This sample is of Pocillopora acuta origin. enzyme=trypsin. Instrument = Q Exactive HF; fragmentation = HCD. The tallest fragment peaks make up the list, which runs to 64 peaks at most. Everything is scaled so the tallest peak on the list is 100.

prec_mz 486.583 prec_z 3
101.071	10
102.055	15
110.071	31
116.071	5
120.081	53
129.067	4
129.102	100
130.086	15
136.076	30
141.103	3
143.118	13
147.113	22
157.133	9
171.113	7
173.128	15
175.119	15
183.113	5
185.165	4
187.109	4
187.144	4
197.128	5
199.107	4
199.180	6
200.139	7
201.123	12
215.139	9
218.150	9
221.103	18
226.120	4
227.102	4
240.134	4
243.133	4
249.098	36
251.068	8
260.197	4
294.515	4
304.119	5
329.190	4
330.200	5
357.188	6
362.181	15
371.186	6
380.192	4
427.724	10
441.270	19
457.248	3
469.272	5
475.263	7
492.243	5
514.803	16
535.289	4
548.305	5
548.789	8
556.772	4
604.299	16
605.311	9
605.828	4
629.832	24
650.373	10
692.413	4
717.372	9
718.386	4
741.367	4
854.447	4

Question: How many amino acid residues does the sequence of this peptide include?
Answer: Peptide length = 12 residues.

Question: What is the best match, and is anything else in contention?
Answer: [-17.0265]-QHLLEHLEEQAK, probability 99%

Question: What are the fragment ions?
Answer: y1-H2O+ = 129.102, b2+ = 249.098, H immonium = 110.071, y1+ = 147.113, a2+ = 221.103, b5+ = 604.299, E immonium = 102.055, y1-NH3+ = 130.086, b3+ = 362.181, y2-NH3+ = 201.123, b7++ = 427.724, Q immonium = 101.071, y6+ = 717.372, y2+ = 218.150, y9++ = 548.789, b4+ = 475.263, y2-H2O+ = 200.139, b6++ = 371.186, b8++ = 492.243, b9++ = 556.772, b6+ = 741.367, int(LEH) = 380.192, b7+ = 854.447, b4-H2O+ = 457.248

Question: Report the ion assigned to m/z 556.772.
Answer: At m/z 556.772: b9++, corresponding to the first 9 residues (QHLLEHLEE), charge 2+.

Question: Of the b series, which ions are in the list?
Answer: b2, b3, b4, b5, b6, b7, b8 and b9.

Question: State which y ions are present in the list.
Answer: y1, y2, y6 and y9.